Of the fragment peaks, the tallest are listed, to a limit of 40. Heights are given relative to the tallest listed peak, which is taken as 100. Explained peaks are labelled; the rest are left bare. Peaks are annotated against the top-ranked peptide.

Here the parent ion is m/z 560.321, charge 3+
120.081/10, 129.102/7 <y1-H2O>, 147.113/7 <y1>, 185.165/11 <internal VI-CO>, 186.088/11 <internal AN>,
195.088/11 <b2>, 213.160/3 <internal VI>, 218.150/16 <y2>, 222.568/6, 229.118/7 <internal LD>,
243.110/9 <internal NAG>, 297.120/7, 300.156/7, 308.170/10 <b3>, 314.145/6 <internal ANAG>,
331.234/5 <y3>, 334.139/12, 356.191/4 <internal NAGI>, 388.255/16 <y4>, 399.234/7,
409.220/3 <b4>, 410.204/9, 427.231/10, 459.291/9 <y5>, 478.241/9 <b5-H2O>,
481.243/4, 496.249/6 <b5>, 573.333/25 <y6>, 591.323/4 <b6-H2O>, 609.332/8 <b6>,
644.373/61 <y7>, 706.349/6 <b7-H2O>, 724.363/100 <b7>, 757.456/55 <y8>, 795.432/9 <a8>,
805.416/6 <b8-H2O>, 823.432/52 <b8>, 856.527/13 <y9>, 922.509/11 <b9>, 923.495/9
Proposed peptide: HGITSLDVVIANAGIAK
How sure: 0.99
Modifications: none
Chemical formula: C74H127N21O23
Theoretical neutral mass: 1677.9414 Da
Bonds covered: 15 of 16
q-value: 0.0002
Observed mass: 1677.941 Da

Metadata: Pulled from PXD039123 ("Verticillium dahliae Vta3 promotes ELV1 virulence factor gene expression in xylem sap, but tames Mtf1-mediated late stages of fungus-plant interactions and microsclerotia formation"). Species: Verticillium dahliae JR2. The protease used was trypsin. MS used: Q Exactive HF. Where isotope peaks gave a fragment's charge, it was converted to its singly charged m/z.